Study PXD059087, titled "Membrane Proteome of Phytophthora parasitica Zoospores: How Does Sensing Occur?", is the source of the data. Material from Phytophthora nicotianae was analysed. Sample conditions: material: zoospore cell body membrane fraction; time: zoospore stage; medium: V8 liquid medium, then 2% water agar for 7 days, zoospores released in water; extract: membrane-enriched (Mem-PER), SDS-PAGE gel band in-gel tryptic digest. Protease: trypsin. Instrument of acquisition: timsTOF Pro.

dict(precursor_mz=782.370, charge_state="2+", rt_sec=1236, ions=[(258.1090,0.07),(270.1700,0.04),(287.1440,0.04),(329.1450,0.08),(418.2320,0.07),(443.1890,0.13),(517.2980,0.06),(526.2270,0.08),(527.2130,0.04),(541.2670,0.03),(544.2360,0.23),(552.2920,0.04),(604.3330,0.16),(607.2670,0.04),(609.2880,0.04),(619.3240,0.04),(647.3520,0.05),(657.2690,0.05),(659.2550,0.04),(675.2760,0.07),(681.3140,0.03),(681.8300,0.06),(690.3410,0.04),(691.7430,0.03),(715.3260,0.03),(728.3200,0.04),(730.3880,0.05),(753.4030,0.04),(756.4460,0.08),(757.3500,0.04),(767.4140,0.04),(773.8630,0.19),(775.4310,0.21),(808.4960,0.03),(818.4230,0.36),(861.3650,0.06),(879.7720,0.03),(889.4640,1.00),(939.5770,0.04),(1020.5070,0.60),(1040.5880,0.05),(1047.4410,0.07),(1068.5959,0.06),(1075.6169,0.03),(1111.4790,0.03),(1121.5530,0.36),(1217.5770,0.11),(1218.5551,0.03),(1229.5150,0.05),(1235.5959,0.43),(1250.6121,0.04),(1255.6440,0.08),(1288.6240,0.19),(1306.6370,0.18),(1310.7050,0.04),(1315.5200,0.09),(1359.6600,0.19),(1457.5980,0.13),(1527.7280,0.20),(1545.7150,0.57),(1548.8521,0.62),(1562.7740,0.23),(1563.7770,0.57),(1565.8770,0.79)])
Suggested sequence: DAAANTMADVSVSSPK, probability 0.99
PTMs: none; Chemical formula: C63H106N18O26S; Monoisotopic mass: 1562.7246 Da; Explained intensity: 50%; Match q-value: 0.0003
Ion assignments: {"y9": 889.46, "y10": 1020.51, "y12": 1235.60, "y11": 1121.55, "y8": 818.42, "b6": 544.24, "y13-H2O": 1288.62, "y14-H2O": 1359.66, "precursor-NH3^2": 773.86, "y13": 1306.64, "y6": 604.33, "b5": 443.19, "y12-H2O": 1217.58, "b4": 329.15, "b6-H2O": 526.23, "b3": 258.11, "y4": 418.23, "b11": 1047.44, "b7": 675.28, "y5": 517.30, "b7-H2O": 657.27, "b6-NH3": 527.21, "y12-H2O^2": 609.29, "y12-NH3": 1218.56}